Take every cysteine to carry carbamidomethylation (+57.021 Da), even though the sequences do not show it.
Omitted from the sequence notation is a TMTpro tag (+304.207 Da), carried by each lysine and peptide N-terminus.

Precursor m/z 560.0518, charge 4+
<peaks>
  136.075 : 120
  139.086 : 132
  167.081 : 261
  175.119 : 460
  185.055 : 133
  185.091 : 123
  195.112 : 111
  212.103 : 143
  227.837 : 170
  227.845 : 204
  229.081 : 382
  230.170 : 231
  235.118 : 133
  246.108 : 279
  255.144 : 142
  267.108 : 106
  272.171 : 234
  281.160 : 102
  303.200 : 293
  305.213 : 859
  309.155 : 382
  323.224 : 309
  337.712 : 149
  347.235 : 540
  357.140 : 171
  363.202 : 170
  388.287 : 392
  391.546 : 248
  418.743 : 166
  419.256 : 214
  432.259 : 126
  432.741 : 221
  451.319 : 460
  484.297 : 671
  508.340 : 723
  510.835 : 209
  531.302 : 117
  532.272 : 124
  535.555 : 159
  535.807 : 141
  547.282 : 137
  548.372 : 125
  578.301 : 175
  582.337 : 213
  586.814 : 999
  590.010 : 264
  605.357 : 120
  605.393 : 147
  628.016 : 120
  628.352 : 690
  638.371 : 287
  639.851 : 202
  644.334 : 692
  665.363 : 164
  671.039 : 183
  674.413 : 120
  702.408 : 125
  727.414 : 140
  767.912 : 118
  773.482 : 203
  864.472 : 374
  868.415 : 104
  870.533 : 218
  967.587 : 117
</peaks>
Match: RHEHPPNPPVS(ph)PGK (very high)
Modifications: phosphorylation on S11
Monoisotopic mass: 2236.1763 Da
Error: +0.8 ppm
Explained intensity: 44%
Backbone bonds with an ion: 6 of 13
Protein's organism: Homo sapiens
Neutral mass: 2236.178 Da
Order taken from the database: R1-E3, P5-N7, P8-S11
Annotated peaks: y3^2+ 303.200, tag ion 305.213, PPN internal 309.155, y4-H3PO4^2+ 337.712, b7^3+ 391.546, b4^2+ 432.741, y1 451.319, y7-H3PO4^2+ 484.297, y2 508.340, precursor-H3PO4^4+ 535.555, precursor-H3PO4^4+ 13C 535.807, b7-NH3^2+ 578.301, b7^2+ 586.814, y3 605.393, y10-H3PO4^2+ 638.371, y4-H3PO4 674.413, b3 727.414, b11-H3PO4^2+ 767.912, y5-H3PO4 773.482, b4 864.472, y6-H3PO4 870.533, y7-H3PO4 967.587

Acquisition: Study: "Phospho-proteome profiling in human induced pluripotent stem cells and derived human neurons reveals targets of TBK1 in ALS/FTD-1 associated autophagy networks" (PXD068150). Organism of origin: Homo sapiens. Recorded for this sample: method: TMTpro 18-plex, Orbitrap HCD MS2. The proteins had been digested by trypsin. Fragmentation method: HCD.